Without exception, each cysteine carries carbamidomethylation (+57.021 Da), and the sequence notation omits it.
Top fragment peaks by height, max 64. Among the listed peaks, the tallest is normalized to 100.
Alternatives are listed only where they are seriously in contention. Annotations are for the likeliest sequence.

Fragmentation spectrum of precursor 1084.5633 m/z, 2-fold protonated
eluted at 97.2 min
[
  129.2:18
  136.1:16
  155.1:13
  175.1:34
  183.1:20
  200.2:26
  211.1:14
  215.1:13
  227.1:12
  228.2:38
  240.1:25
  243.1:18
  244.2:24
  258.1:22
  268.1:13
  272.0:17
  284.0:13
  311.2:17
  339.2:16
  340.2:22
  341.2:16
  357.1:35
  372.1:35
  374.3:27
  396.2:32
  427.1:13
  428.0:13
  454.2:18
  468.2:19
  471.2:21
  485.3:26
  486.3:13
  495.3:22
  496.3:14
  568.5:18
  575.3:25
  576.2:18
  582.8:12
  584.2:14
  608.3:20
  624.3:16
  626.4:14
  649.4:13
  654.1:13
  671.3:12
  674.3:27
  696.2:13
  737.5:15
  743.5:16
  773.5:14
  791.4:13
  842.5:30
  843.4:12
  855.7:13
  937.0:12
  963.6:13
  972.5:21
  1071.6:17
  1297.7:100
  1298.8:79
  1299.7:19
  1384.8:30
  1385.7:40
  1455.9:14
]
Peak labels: 175.1 [y_1], 200.2 [a_2], 211.1 [b_2-NH3], 228.2 [b_2], 339.2 [b_3-H2O], 340.2 [b_3-NH3], 357.1 [b_3], 468.2 [b_4-NH3], 471.2 [y_4-NH3], 485.3 [b_4], 575.3 [y_5], 584.2 [b_5], 649.4 [y_12^2], 674.3 [y_6], 696.2 [b_6-NH3], 773.5 [y_7], 842.5 [y_16^2], 972.5 [y_9], 1071.6 [y_10], 1297.7 [y_12], 1298.8 [y_12 iso1], 1384.8 [y_13], 1455.9 [y_14]
Top hit: INEQVEASPEVAQVVSALER
P(correct): 99%
Molecular formula: C92H154N26O34 | Theoretical neutral mass: 2167.1121 Da | Error: -0.0 ppm | Share of listed intensity explained: 48% | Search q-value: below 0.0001 | Protein: Conserved hypothetical alanine and leucine rich protein (MSMEI_2678, I7G7B0) | Location: 255-274 | Taxon: Mycolicibacterium smegmatis | Measured neutral mass: 2167.112 Da

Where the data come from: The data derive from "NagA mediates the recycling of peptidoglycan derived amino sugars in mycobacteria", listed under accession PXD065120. Sample organism: Mycolicibacterium smegmatis. Recorded for this sample: material: whole cells; medium: Middlebrook 7H9; time: mid-exponential phase (OD600 0.8); genotype: nagA deletion mutant. Digestion enzyme: trypsin. Tandem mass spectra were obtained on Orbitrap Fusion. The fragment scans are low resolution (about ±0.5 m/z).